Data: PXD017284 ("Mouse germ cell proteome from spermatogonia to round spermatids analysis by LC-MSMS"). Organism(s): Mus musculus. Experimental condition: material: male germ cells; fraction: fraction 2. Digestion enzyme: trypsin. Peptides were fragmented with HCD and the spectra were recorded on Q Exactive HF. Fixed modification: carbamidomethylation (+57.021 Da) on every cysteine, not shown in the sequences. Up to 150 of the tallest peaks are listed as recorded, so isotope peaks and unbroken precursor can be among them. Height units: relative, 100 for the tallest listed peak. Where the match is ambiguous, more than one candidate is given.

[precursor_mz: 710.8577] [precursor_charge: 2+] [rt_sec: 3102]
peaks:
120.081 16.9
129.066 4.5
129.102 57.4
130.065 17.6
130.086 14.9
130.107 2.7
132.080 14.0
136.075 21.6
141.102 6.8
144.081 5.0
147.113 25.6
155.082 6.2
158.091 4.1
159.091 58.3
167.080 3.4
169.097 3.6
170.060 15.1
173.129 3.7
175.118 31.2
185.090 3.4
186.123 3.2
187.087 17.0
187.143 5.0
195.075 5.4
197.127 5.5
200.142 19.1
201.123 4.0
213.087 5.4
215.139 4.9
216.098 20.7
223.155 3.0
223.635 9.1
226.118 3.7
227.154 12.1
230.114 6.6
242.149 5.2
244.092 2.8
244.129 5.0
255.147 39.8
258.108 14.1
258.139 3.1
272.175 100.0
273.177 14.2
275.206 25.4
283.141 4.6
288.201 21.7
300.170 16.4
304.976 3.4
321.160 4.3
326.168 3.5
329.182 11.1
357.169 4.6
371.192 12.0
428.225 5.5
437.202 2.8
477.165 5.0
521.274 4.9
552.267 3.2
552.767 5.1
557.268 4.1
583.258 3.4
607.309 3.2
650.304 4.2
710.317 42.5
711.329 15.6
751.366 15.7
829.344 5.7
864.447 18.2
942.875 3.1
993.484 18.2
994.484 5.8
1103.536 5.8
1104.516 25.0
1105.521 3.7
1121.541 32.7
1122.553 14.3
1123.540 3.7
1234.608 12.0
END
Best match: WIQEITEMDKK (confidence 99%)
Modifications: none | Formula: C63H101N15O20S | Calculated monoisotopic mass: 1419.7068 Da | Mass error: -4.2 ppm | Bond coverage: 9 of 10 | Protein match: Testis-expressed protein 30 (Tex30, Q3TUU5) | Location: 215-225 | Species: Mus musculus | Neutral mass: 1419.701 Da | Cleavage: one end was not made by the enzyme | Stretches of unproven order: M8-D9
Assignments: a2 at 272.175 | imm(W) at 159.091 | y1-18 at 129.102 | y9 at 1121.541 | y1 at 147.113 | y2 at 275.206 | y9-17 at 1104.516 | y8 at 993.484 | y7 at 864.447 | b2 at 300.170 | y6 at 751.366 | y1-17 at 130.086 | y9 M+1 at 1122.553 | a2 M+1 at 273.177 | int(QE) at 258.108 | y10 at 1234.608 | int(IQE) at 371.192 | int(QE-28) at 230.114 | y9-18 at 1103.536 | y8 M+1 at 994.484 | int(IT-18) at 197.127 | b3 at 428.225 | int(IQ) at 242.149 | y9-17^2 at 552.767 | int(IT-28) at 187.143 | int(DK) at 244.129 | int(TEMD) at 477.165 | int(IT) at 215.139 | y4 at 521.274 | y5 at 650.304 | b4 at 557.268 | y9-17 M+1 at 1105.521 | y9-18^2 at 552.267 | y1-18 M+1 at 130.107